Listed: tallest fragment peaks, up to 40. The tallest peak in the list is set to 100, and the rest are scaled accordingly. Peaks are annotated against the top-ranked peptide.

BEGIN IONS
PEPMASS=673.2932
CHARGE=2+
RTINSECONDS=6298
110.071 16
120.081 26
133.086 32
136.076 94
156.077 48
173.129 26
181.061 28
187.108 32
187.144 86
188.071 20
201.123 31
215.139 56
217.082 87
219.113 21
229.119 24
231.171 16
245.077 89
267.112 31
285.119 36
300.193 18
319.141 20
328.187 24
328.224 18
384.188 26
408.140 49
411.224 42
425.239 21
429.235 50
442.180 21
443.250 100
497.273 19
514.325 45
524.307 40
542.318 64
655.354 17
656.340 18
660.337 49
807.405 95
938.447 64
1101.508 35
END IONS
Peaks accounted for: 156.077 -> y1 +H, 285.119 -> y2 +E, 384.188 -> y3 +V, 497.273 -> y4 +L, 660.337 -> y5 +Y, 807.405 -> y6 +F, 938.447 -> y7 +M, 1101.508 -> y8 +Y, 245.077 -> b2 +DE, 408.140 -> b3 +Y, 267.112 -> y2-H2O, 217.082 -> a2, 201.123 -> int(VE-CO), 229.119 -> int(VE), 442.180 -> int(YMF), 110.071 -> immonium H, 120.081 -> immonium F, 136.076 -> immonium Y
Proposed sequence: DEYMFYLVEH
Probability correct: 0.99
Next best: none found
PTMs: none | Error: +1.6 ppm | Explained intensity: 51% | Backbone bonds with an ion: 8 of 9

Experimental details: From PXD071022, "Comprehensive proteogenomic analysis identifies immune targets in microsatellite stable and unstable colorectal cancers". Species of origin: Homo sapiens. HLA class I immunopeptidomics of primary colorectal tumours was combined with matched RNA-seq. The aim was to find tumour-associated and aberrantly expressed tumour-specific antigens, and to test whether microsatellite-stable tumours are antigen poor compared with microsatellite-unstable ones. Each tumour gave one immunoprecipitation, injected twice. Experimental condition: material: primary tumor tissue (large intestine); clinical group: colorectal adenocarcinoma; extract: HLA class I peptides (W6/32 immunoprecipitation). Prep note: protease digestion skipped. Instrument used: Orbitrap Ascend.